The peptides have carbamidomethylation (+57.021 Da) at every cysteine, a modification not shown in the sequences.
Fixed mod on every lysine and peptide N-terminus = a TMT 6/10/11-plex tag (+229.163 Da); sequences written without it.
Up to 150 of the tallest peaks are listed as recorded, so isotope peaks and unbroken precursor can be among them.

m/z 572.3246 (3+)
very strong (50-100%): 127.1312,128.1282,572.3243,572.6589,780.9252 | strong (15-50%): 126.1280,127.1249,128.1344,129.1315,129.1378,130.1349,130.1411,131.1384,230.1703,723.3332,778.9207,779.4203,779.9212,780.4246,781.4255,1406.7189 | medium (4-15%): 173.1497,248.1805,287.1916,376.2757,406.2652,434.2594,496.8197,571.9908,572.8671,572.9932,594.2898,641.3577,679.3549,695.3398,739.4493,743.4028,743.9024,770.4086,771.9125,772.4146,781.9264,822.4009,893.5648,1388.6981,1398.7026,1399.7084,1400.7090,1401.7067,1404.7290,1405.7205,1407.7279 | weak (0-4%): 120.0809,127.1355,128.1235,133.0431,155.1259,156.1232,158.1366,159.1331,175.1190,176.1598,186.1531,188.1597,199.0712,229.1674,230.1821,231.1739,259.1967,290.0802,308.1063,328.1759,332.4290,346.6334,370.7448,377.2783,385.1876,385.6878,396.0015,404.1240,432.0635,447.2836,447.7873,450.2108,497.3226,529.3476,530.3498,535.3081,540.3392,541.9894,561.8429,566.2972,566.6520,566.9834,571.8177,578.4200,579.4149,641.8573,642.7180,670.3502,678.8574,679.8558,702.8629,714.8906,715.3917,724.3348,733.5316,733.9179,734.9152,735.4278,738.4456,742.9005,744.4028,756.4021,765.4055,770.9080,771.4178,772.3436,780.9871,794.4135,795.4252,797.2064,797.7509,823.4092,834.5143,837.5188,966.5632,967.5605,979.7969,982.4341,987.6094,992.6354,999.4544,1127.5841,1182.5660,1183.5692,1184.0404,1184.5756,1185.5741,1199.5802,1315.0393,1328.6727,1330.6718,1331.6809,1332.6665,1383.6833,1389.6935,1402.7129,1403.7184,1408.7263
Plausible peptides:
1. GFCEVCKK	99%
PTMs: only the fixed ones
Precursor mass error: +0.3 ppm
Explained intensity: 60%
Backbone bonds with an ion: 7 of 7
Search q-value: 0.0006
Protein match: Prosaposin (PSAP, P07602)
Protein positions: 407-414
Species: Homo sapiens
Termini: one end was not made by the enzyme
Fragment ions: 376.2757 y1; 733.5316 y2; 893.5648 y3; 447.2836 y3^2; 992.6354 y4; 496.8197 y4^2; 641.3577 y6^2; 714.8906 y7^2; 287.1916 b1; 434.2594 b2; 594.2898 b3; 723.3332 b4; 822.4009 b5; 982.4341 b6; 670.3502 b7^2; 259.1967 a1; 406.2652 a2; 566.2972 a3; 695.3398 a4; 566.6520 precursor-NH3^3; 572.3243 precursor^3; 120.0809 imm F; 133.0431 imm C(cam); 230.1703 whole tag; 126.1280 reporter; 127.1249 reporter; 127.1312 reporter; 127.1355 reporter; 128.1235 reporter; 128.1282 reporter; 128.1344 reporter; 129.1315 reporter; 129.1378 reporter; 130.1349 reporter; 130.1411 reporter; 131.1384 reporter; 231.1739 whole tag iso1; 377.2783 y1 iso1; 497.3226 y4^2 iso1; 566.9834 precursor-NH3^3 iso1; 572.6589 precursor^3 iso1; 572.9932 precursor^3 iso2; 641.8573 y6^2 iso1; 715.3917 y7^2 iso1; 724.3348 b4 iso1; 823.4092 b5 iso1

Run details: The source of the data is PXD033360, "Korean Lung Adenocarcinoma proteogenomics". The sample originates from Homo sapiens. Sample details: material: lung tissue; clinical group: never-smoker lung adenocarcinoma without EGFR or ALK alteration; extract: tryptic peptides, high-pH reversed-phase fraction, global proteome; fraction: 15. Proteins were cut into peptides with trypsin. The fragmentation method was HCD, and the measurements were made on Q Exactive.